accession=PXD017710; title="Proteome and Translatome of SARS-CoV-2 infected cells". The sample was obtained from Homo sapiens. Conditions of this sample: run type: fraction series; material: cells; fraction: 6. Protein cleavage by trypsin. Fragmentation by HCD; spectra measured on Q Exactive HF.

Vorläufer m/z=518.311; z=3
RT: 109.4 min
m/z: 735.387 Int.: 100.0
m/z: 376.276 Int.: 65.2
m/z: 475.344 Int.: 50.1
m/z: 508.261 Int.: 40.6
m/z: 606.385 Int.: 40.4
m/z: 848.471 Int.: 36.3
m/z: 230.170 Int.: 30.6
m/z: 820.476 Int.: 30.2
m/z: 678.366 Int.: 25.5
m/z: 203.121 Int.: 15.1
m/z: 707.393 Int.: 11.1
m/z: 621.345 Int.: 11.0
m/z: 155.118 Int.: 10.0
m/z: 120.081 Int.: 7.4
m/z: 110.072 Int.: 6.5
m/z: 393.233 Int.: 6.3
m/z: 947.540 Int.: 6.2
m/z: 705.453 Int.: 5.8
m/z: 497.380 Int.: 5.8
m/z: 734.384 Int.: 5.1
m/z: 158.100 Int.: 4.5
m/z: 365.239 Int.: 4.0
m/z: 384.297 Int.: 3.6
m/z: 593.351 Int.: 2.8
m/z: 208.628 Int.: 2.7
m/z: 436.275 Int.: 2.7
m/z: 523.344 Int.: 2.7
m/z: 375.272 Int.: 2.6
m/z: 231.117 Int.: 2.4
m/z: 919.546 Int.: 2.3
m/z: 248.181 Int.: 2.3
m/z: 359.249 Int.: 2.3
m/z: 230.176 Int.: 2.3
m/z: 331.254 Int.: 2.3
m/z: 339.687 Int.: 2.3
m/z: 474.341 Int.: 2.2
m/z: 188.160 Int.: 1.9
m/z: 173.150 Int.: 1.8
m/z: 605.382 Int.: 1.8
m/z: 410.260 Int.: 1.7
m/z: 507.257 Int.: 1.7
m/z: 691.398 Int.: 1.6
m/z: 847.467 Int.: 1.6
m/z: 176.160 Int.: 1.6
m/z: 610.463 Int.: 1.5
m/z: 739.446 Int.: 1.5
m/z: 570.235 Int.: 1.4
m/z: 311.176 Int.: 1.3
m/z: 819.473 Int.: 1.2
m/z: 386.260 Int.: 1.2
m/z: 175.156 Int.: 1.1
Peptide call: (+229.16)-YDLGGLVMVK(+229.16)
Certainty: 0.99
Mods: a TMT 6/10/11-plex tag on the N-terminus and a TMT 6/10/11-plex tag on K10
Chemical formula: C66[13C]8H123N13[15N]2O18S
Monoisotopic mass: 1551.9100 Da
Share of listed intensity explained: 85%
Cleavages seen: 9 of 9
Taxon: Homo sapiens
Measured neutral mass: 1551.911 Da
Order taken from the database: none
Peak assignments:
| m/z | ion |
|---|---|
| 376.276 | y1 +K(+229.16) |
| 475.344 | y2 +V |
| 606.385 | y3 +M |
| 705.453 | y4 +V |
| 393.233 | b1 +(+229.16)-Y |
| 508.261 | b2 +D |
| 621.345 | b3 +L |
| 678.366 | b4 +G |
| 735.387 | b5 +G |
| 848.471 | b6 +L |
| 947.540 | b7 +V |
| 359.249 | y1-17 |
| 365.239 | a1 |
| 593.351 | a3 |
| 707.393 | a5 |
| 820.476 | a6 |
| 919.546 | a7 |
| 203.121 | int. VM-28 |
| 231.117 | int. VM |
| 230.170 | cleaved tag |